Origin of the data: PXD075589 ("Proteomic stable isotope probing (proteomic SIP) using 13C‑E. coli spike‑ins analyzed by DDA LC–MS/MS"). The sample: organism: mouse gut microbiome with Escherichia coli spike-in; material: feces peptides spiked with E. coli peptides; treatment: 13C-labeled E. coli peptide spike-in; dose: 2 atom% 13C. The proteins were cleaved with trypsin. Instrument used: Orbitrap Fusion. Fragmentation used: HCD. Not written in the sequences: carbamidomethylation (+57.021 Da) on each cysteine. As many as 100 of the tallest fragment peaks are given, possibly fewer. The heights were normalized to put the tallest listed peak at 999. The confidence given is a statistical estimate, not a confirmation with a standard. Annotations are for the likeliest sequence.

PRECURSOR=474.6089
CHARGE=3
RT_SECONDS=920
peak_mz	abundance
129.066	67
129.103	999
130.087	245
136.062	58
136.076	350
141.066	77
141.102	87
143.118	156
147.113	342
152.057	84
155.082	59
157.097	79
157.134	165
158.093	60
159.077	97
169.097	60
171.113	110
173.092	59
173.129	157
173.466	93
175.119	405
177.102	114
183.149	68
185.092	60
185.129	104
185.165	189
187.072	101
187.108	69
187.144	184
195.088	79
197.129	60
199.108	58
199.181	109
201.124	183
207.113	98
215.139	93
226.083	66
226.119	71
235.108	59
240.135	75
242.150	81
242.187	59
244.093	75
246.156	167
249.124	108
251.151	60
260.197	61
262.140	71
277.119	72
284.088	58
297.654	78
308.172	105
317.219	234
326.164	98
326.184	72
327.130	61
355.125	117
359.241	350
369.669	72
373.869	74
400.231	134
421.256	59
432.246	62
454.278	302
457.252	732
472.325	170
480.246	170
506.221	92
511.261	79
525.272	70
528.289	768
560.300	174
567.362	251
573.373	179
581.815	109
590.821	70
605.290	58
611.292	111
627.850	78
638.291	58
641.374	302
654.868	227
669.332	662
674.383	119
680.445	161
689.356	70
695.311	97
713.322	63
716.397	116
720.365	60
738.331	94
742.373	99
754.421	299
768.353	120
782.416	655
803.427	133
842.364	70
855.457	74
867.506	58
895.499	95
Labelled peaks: 147.113 (y1), 260.197 (y2), 317.219 (y3), 454.278 (y4), 567.362 (y5), 680.445 (y6), 590.821 (y10(2+)), 654.868 (y11(2+)), 242.187 (b2), 742.373 (b6), 855.457 (b7), 581.815 (b10(2+)), 129.103 (y1-H2O), 130.087 (y1-NH3)
Proposed sequence: IKENEQIIHGIK (high)
PTMs: none
Error: +0.7 ppm
Bonds covered: 8 of 11